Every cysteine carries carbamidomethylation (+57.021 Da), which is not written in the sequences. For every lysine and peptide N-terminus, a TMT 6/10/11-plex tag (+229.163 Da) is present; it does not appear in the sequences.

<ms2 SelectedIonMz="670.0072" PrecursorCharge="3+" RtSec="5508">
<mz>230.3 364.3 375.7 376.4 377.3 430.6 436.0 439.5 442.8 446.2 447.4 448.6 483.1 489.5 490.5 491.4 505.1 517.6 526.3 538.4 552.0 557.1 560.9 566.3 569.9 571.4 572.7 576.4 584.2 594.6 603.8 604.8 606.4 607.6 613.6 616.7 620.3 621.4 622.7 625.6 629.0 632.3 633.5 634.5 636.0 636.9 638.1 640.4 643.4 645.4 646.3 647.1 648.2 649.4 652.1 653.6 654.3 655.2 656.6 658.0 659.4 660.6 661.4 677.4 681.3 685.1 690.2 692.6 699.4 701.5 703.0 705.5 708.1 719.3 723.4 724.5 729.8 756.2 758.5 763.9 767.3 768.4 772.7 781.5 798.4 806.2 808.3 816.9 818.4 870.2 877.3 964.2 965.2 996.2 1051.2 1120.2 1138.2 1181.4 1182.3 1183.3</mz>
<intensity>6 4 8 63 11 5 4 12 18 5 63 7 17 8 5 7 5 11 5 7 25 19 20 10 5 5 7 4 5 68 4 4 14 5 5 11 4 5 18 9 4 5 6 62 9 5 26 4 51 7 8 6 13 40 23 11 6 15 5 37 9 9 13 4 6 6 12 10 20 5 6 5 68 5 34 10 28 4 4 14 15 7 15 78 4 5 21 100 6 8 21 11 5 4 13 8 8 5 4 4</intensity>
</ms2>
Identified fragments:
y1 +K: 376.4
y2 +A: 447.4
y3 +F: 594.6
y4 +E: 723.4
y8 2+: 566.3
b4: 692.6
b7 2+ +NAS: 483.1
b10 2+ +SSF: 643.4
b11 2+ +E: 708.1
b12 2+ +F: 781.5
b13 2+ +A: 816.9
y4-H2O: 705.5
b8-H2O 2+: 517.6
b9-H2O 2+: 560.9
b10-H2O 2+: 634.5
b12-H2O 2+: 772.7
y1 M+1: 377.3
y2 M+1: 448.6
y4 M+1: 724.5
Ranked matches:
- SLM(ox)DNASSSFEFAK (confidence 99%)
PTMs: oxidation on M3; Mass error: -1.4 ppm; Intensity explained: 48%; Backbone bonds with an ion: 7 of 13; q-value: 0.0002; Protein match: Intraflagellar transport protein 56 (IFT56, A0AVF1); Residues: 244-257; Observed mass: 2007.000 Da

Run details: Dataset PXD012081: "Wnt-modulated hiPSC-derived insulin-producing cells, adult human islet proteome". Taxonomy: Homo sapiens. Conditions of this sample: run type: fraction series; material: hiPSC-derived pancreatic endocrine cells and adult pancreatic islets (mixed in TMT pool); extract: basic pH reversed-phase peptide fraction. Protease: trypsin. MS2 spectra: CID, acquired on Orbitrap Fusion. The fragment scans are low resolution (about ±0.5 m/z).